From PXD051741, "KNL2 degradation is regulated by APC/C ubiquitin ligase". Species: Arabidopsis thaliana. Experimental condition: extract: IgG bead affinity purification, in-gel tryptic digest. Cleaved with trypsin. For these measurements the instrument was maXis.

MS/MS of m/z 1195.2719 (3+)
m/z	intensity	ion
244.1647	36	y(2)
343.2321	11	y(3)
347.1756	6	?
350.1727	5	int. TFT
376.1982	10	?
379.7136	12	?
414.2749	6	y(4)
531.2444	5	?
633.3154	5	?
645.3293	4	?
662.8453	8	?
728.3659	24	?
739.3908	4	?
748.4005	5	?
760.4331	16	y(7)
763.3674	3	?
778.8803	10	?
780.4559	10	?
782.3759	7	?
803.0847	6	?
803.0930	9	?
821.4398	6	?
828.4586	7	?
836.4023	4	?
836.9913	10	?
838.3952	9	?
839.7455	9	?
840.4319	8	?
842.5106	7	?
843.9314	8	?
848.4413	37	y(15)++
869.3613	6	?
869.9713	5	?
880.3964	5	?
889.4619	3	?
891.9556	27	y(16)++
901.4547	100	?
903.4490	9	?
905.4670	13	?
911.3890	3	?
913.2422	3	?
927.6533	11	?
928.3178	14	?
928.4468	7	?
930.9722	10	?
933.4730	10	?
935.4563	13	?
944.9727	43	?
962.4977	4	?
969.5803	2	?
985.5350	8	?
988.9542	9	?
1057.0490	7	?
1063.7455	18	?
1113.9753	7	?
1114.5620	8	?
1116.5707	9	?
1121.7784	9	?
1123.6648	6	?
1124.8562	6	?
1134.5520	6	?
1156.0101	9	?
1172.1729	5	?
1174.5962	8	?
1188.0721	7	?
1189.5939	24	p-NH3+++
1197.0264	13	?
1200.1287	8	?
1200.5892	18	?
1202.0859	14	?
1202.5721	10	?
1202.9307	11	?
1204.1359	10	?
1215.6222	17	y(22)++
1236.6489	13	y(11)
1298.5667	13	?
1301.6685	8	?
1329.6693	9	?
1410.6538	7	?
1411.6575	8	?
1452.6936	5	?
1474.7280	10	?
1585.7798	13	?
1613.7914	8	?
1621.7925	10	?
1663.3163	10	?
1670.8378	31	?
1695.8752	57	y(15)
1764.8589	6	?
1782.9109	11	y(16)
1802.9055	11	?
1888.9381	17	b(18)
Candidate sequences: {"TPGNLQTTNVQATFTNLSPNTFTDFIFQAAVPK": 0.45, "TPGNLQTTNVQATFTNLSPNTFTDFLFQAAVPK": 0.45}
Leucine and isoleucine cannot be told apart here.
Neutral mass: 3582.794 Da